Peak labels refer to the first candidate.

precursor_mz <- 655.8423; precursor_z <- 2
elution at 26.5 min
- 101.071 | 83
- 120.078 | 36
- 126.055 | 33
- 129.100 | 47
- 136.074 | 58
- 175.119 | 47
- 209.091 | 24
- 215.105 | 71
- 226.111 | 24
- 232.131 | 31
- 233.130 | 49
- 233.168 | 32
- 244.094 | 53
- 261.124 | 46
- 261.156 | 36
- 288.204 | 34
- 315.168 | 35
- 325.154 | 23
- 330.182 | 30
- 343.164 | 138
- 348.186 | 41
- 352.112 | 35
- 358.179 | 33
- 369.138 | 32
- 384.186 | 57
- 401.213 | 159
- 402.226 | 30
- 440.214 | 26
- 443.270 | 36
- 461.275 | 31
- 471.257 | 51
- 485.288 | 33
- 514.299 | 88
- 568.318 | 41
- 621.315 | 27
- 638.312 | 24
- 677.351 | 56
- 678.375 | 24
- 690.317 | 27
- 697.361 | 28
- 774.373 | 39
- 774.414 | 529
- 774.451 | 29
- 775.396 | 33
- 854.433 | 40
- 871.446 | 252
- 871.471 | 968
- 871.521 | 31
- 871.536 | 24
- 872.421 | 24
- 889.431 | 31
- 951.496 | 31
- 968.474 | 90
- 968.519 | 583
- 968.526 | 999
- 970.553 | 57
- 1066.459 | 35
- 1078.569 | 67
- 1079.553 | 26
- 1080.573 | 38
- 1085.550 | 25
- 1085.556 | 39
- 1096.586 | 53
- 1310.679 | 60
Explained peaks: 871.47 y7; 968.52 y8; 774.41 y6; 401.21 y3; 343.16 b3; 514.30 y4; 101.07 imm Q; 215.11 b2; 1078.57 y9-H2O; 1310.68 parent; 136.07 imm Y; 384.19 y3-NH3; 677.35 y5; 1096.59 y9; 244.09 internal DQ; 471.26 internal PPYL; 233.13 internal PY-CO; 175.12 y1; 261.12 internal PY; 568.32 internal PPPYL; 854.43 y7-NH3; 315.17 a3; 358.18 internal PPY; 951.50 y8-NH3; 330.18 y5-H2O^2+; 697.36 internal PPYLPE; 440.21 b4; 1079.55 y9-NH3; 325.15 b3-H2O
Suggested sequence: VDQPPPYLPER
Match confidence: very high
Modified residues: none
Formula: C60H91N15O18
Error: +2.6 ppm
Share of listed intensity explained: 60%
Cleavages seen: 8 of 10
Protein match: Uncharacterized protein (MS3_00008994, A0A922LEE1)
Neutral mass: 1309.670 Da

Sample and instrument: The sample derives from Schistosoma haematobium. The sample: strain: Egyptian strain. Proteolysis was carried out with trypsin. The data come from TripleTOF 5600.